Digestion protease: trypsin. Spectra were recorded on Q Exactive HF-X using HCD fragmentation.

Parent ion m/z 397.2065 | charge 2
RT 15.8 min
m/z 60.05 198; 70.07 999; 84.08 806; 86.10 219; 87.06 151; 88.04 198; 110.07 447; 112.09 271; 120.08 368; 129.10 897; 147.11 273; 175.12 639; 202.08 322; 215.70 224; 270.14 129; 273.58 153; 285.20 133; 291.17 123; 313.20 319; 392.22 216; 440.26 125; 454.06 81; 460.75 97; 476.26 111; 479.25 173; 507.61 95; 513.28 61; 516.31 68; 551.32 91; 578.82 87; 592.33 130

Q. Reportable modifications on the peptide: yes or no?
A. Modifications to report: none.

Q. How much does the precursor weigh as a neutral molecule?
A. Evaluating 2 × (m/z − 1.00728) gives 792.398 Da.

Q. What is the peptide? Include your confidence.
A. SNLSTSGK
ID confidence: 0.99

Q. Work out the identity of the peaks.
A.
a(1)	60.05
immonium K-NH3	84.08
immonium L/I	86.10
immonium N	87.06
y(1)-H2O	129.10
y(1)	147.11
b(2)	202.08
y(3)	291.17
y(4)	392.22
y(5)	479.25
y(6)	592.33

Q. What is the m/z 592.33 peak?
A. mz=592.33; ion=y(6); description=the last 6 residues (LSTSGK), charge 1+

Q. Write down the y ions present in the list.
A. y1, y3, y4, y5 and y6.